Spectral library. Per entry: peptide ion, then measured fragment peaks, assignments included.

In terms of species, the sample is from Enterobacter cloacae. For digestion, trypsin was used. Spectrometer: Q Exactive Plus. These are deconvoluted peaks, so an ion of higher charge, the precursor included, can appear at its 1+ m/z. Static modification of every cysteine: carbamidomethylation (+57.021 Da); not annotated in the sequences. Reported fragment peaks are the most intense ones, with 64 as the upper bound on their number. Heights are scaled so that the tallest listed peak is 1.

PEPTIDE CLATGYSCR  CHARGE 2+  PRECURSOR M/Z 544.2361
84.045 [0.05], 84.082 [0.44], 86.097 [0.35] immonium L/I, 101.108 [0.06], 105.067 [0.06], 110.072 [0.13], 120.081 [0.06], 127.087 [0.06], 129.066 [0.06], 129.103 [1.00]
133.043 [0.16] a1, 136.076 [0.06] immonium Y, 147.113 [0.05], 155.118 [0.08], 158.093 [0.05] y1-NH3, 161.038 [0.04], 169.061 [0.10], 173.129 [0.05], 175.119 [0.20] y1, 183.113 [0.09]
186.088 [0.28], 187.144 [0.06], 197.165 [0.15], 199.181 [0.04], 200.140 [0.13], 213.160 [0.05], 215.140 [0.05], 216.098 [0.11], 229.101 [0.08], 240.135 [0.04]
242.187 [0.05], 246.127 [0.96] a2, 274.122 [0.29] b2, 276.167 [0.31], 345.159 [0.20] b3, 355.271 [0.06], 422.184 [0.06] y3, 482.273 [0.07], 560.829 [0.04], 576.313 [0.09]
585.242 [0.05] y4, 617.300 [0.09], 619.315 [0.14], 633.295 [0.04], 642.267 [0.29] y5, 689.395 [0.10], 716.367 [0.09], 732.399 [0.12], 743.315 [0.50] y6, 759.374 [0.05]
796.337 [0.10] y7-H2O, 802.480 [0.22], 814.353 [1.00] y7, 828.459 [0.09], 845.485 [0.28], 872.461 [0.07], 915.570 [0.07], 927.434 [0.07] y8, 958.566 [0.07], 992.554 [0.24]
1035.560 [0.08], 1043.661 [0.16], 1069.453 [0.04], 1086.666 [0.07]
Chance of being right: 99%

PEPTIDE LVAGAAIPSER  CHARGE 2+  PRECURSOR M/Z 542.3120
84.045 [0.09] immonium E-H2O, 84.082 [0.30], 86.097 [1.00] immonium L/I, 87.056 [0.06], 88.040 [0.06], 101.071 [0.08] AG-CO internal, 102.055 [0.07] immonium E, 104.054 [0.04], 110.072 [0.30], 120.081 [0.45]
127.087 [0.10], 129.066 [0.06] AG internal, 129.103 [0.33], 130.087 [0.10], 136.076 [0.20], 143.118 [0.09] VA-CO internal, 147.113 [0.14], 155.082 [0.04], 157.134 [0.06] AI-CO internal, 158.092 [0.03] y1-NH3
171.113 [0.05] VA internal, 171.149 [0.04], 175.119 [0.21] y1, 185.130 [0.04] AI internal, 185.165 [0.50] a2, 186.088 [0.03], 186.124 [0.03], 187.108 [0.12], 187.145 [0.04], 191.117 [0.04]
197.129 [0.06], 200.104 [0.07] AGA internal, 200.140 [0.03], 201.124 [0.03], 213.160 [0.26] b2, 215.103 [0.03], 215.140 [0.05], 225.124 [0.04], 226.119 [0.04], 228.134 [0.04] VAG internal
237.124 [0.04], 249.099 [0.04], 260.197 [0.04], 265.118 [0.04], 271.141 [0.05] AGAA internal, 274.188 [0.04], 284.196 [0.08] b3, 384.223 [0.04], 471.220 [0.04] y4-NH3, 476.263 [0.03]
488.247 [0.26] y4, 512.294 [0.03], 533.789 [0.03], 534.285 [0.06], 601.334 [0.11] y5, 672.370 [0.17] y6, 715.412 [0.04], 724.364 [0.03], 732.442 [0.04], 743.399 [0.04] y7
800.427 [0.23] y8, 871.463 [0.66] y9, 873.440 [0.03], 1515.733 [0.04]
Chance of being right: 99%

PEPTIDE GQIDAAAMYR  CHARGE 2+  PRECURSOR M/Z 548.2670
84.045 [0.09] immonium Q-NH3, 84.082 [0.12], 86.097 [0.56] immonium L/I, 101.072 [0.07] immonium Q, 102.055 [0.03], 104.053 [0.11] immonium M, 110.072 [0.10], 112.087 [0.03] immonium R-NH3, 115.087 [0.03], 120.081 [0.11]
127.087 [0.08], 129.066 [0.15], 129.103 [0.11], 130.087 [0.03], 136.076 [0.23] immonium Y, 141.066 [0.08], 143.119 [0.03], 147.113 [0.05], 152.035 [0.06], 158.093 [0.08] a2
159.077 [0.03], 169.061 [0.40] b2-NH3, 171.150 [0.03], 173.129 [0.08], 175.119 [0.25] y1, 186.088 [1.00] b2, 187.144 [0.12], 197.129 [0.07], 201.124 [0.05] ID-CO internal, 212.104 [0.03]
215.139 [0.05], 229.118 [0.05] ID internal, 249.160 [0.09], 254.150 [0.09], 258.109 [0.03] DAA internal, 261.155 [0.04], 273.121 [0.02], 277.156 [0.03], 282.144 [0.03] b3-NH3, 299.173 [0.03] b3
321.156 [0.07] y2-NH3, 329.146 [0.03] DAAA internal, 338.183 [0.07] y2, 358.208 [0.13], 452.196 [0.04] y3-NH3, 469.224 [0.08] y3, 504.291 [0.27], 530.267 [0.13], 540.261 [0.26] y4, 560.275 [0.04]
563.262 [0.03], 611.298 [0.34] y5, 647.349 [0.03], 682.336 [0.59] y6, 694.303 [0.07], 774.446 [0.04], 779.382 [0.04], 780.394 [0.05], 797.363 [0.98] y7, 807.378 [0.05]
817.453 [0.04], 879.462 [0.09], 896.452 [0.02], 910.446 [0.73] y8
Chance of being right: 99%

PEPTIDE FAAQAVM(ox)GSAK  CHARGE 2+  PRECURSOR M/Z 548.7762
84.045 [0.11] immonium Q-NH3, 84.081 [0.13] immonium K-NH3, 86.097 [0.36], 89.072 [0.10], 97.688 [0.09], 100.718 [0.03], 101.072 [0.17] immonium Q, 110.072 [0.10], 112.087 [0.06], 115.087 [0.08] AA-CO internal
120.081 [1.00] immonium F, 125.454 [0.03], 127.087 [0.04], 129.103 [0.26] y1-H2O, 136.076 [0.12], 143.082 [0.05] AA internal, 147.113 [0.12] y1, 158.093 [0.05], 159.092 [0.05], 175.119 [0.38]
183.078 [0.09], 191.118 [0.79] a2, 197.128 [0.05], 200.103 [0.30] AQ internal, 218.151 [0.07] y2, 219.113 [0.88] b2, 245.126 [0.08], 271.111 [0.06], 271.141 [0.13] AAQ internal, 288.134 [0.06]
290.150 [0.15] b3, 305.183 [0.05] y3, 305.340 [0.03], 307.177 [0.08], 335.149 [0.04], 346.173 [0.04], 362.205 [0.15] y4, 363.692 [0.03], 422.204 [0.06], 445.243 [0.03] y5-CH4SO
460.951 [0.09], 469.237 [0.05], 509.238 [0.12] y5, 515.230 [0.07], 518.712 [0.10], 527.228 [0.11], 531.271 [0.22], 532.253 [0.17], 544.312 [0.09] y6-CH4SO, 608.310 [0.29] y6
615.347 [0.32] y7-CH4SO, 679.345 [0.68] y7, 726.380 [0.08], 743.404 [0.07] y8-CH4SO, 789.392 [0.14] y8-H2O, 790.381 [0.10] y8-NH3, 791.371 [0.06], 807.403 [0.09] y8, 814.441 [0.35] y9-CH4SO, 878.440 [0.34] y9
950.479 [0.04], 993.431 [0.11], 1019.388 [0.09], 1078.434 [0.17]
Chance of being right: 99%